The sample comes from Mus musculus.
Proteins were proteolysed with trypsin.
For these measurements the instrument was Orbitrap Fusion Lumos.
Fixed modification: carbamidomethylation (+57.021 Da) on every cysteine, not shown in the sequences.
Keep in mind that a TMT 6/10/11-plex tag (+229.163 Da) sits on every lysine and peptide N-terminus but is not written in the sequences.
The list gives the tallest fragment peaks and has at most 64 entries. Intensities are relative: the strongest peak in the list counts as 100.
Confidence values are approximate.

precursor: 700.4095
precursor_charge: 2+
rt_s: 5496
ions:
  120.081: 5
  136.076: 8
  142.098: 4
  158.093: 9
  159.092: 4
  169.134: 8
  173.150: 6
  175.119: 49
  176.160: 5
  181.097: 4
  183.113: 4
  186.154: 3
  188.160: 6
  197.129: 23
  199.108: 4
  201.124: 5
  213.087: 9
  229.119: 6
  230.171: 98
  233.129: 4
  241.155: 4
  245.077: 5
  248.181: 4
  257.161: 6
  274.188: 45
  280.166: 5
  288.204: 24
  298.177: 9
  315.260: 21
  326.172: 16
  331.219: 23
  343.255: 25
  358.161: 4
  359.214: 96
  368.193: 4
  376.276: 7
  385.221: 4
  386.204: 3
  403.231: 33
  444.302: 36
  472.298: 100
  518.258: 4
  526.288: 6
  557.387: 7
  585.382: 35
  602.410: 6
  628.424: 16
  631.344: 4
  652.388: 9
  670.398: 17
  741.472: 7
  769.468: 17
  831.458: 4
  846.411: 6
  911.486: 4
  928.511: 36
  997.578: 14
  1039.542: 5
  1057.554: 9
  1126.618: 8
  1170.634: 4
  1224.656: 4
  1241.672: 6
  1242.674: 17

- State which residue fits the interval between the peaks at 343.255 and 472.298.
  The residue mass of glutamate (E) is 129.043, which matches the gap of 129.043.

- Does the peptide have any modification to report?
  No.

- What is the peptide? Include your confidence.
  LEPTVIDEVR (0.90)

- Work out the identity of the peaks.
  158.093 y(1)-NH3+
175.119 y(1)+
181.097 PT-H2O internal
183.113 TV-H2O internal
199.108 PT internal
201.124 TV internal
229.119 ID internal
230.171 cleaved tag
245.077 DE internal
257.161 y(2)-NH3+
274.188 y(2)+
280.166 PTV-H2O internal
298.177 PTV internal
315.260 a(1)+
343.255 b(1)+
358.161 IDE internal
385.221 y(3)-H2O+
386.204 y(3)-NH3+
403.231 y(3)+
444.302 a(2)+
472.298 b(2)+
518.258 y(4)+
526.288 PTVID internal
631.344 y(5)+
652.388 b(4)-H2O+
670.398 b(4)+
741.472 a(5)+
769.468 b(5)+
831.458 y(7)+
911.486 y(8)-NH3+
928.511 y(8)+
997.578 b(7)+
1039.542 y(9)-H2O+
1057.554 y(9)+
1126.618 b(8)+